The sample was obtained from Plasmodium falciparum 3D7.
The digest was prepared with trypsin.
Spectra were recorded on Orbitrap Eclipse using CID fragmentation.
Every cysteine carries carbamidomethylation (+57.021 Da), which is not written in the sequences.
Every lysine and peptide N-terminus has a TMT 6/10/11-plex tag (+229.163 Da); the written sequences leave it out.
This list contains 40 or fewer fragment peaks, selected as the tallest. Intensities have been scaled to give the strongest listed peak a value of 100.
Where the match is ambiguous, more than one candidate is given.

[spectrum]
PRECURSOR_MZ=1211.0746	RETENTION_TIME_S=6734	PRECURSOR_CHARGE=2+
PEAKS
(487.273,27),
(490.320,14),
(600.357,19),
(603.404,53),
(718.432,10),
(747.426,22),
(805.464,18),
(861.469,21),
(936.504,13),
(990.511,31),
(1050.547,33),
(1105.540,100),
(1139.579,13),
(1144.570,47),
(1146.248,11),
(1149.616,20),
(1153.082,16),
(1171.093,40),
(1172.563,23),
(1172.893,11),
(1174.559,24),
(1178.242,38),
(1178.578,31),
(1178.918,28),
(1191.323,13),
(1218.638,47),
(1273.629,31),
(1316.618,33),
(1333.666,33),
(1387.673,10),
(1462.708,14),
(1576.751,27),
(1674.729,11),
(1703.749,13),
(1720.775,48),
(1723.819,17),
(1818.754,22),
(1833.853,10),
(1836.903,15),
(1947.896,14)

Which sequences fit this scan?
GAELFNEDS(ph)VNMSDINK 99%

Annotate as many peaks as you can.
487.27 b3, 490.32 y2, 600.36 b4, 603.40 y3, 718.43 y4, 747.43 b5, 805.46 y5, 861.47 b6, 936.50 y6, 990.51 b7, 1050.55 y7, 1105.54 b8, 1149.62 y8, 1174.56 b9-H3PO4, 1218.64 y9-H3PO4, 1273.63 b10-H3PO4, 1316.62 y9, 1333.67 y10-H3PO4, 1387.67 b11-H3PO4, 1462.71 y11-H3PO4, 1576.75 y12-H3PO4, 1674.73 y12, 1720.78 b14-H3PO4, 1723.82 y13-H3PO4, 1818.75 b14, 1833.85 b15-H3PO4, 1836.90 y14-H3PO4, 1947.90 b16-H3PO4